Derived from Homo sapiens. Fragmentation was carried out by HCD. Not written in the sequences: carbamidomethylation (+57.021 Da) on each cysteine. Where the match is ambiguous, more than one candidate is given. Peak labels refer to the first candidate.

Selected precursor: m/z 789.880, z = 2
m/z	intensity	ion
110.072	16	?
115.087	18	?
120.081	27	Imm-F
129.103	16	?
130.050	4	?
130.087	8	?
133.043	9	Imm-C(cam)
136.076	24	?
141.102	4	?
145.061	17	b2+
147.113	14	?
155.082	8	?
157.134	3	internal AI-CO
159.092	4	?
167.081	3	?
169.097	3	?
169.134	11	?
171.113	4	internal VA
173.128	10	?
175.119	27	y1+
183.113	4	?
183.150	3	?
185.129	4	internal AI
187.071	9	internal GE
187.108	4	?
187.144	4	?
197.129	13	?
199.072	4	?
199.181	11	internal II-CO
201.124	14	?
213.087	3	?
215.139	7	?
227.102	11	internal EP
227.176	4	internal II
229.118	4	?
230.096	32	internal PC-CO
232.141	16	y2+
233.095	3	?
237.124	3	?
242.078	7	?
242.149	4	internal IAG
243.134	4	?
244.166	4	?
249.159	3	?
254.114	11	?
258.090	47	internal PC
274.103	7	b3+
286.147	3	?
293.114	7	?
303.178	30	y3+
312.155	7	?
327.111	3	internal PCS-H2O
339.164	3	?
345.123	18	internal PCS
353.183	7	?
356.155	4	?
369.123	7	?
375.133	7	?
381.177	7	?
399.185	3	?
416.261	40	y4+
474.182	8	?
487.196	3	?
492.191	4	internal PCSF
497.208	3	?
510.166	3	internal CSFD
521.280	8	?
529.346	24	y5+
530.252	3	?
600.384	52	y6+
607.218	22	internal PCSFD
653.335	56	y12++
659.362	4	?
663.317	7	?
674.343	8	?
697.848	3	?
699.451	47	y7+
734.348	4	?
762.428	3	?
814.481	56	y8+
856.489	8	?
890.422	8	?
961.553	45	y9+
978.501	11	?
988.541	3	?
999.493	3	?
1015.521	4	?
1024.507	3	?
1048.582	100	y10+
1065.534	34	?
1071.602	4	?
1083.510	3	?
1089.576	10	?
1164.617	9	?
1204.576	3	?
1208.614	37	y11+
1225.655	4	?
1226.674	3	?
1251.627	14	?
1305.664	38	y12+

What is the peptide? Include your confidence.
SGEPCSFDVAIIAGR
Match probability: 99%
Competing matches: -

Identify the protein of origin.
Bcl-2-like protein 15 (BCL2L15, Q5TBC7), residues 42 to 56.

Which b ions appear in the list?
b2 and b3.